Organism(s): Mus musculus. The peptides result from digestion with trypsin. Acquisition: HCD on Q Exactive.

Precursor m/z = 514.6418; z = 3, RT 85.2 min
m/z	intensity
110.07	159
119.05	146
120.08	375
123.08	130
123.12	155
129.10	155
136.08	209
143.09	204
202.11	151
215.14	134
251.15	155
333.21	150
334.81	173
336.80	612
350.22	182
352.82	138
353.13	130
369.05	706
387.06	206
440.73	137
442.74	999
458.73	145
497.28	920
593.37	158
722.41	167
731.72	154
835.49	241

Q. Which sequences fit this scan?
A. {"HLVFPLLEFLSVK": "99%"}

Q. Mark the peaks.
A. H immonium at 110.07, F immonium at 120.08, y1-H2O at 129.10, y4-NH3 2+ at 215.14, b2 at 251.15, y3 at 333.21, b3 at 350.22, b4 at 497.28, y5 at 593.37, y6 at 722.41, y7 at 835.49